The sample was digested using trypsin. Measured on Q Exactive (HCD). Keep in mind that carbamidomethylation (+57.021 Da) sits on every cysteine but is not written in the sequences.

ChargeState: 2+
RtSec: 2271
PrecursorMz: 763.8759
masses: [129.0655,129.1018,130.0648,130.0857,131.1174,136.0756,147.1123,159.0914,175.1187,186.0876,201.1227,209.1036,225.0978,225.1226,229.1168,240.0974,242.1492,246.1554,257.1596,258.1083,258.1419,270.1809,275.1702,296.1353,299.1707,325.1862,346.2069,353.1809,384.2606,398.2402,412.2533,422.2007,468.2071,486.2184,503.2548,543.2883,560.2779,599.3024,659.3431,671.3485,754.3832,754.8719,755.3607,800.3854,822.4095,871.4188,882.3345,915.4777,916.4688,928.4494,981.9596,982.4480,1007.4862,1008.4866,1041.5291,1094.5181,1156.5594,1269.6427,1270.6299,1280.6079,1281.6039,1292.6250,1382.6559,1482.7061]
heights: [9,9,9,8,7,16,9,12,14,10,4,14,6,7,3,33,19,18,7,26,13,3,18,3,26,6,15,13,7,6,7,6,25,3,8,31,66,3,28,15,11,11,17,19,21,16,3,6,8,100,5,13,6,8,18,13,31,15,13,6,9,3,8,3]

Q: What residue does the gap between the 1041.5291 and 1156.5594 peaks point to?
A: The gap comes to 115.0303. The residue that fits is aspartate (D), residue mass 115.0269.

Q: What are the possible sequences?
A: EQIDIGAEQPAAER
Match probability: 99%

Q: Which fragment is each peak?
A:
129.0655: int GA
175.1187: y1
201.1227: int ID-CO
229.1168: int ID
240.0974: b2-H2O
242.1492: int QI
258.1083: b2
353.1809: b3-H2O
468.2071: b4-H2O
486.2184: b4
543.2883: y5
599.3024: b5
671.3485: y6
754.8719: p-H2O^2
755.3607: p-NH3^2
800.3854: y7
871.4188: y8
928.4494: y9
1041.5291: y10
1156.5594: y11
1269.6427: y12

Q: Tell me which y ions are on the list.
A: y1, y5, y6, y7, y8, y9, y10, y11 and y12.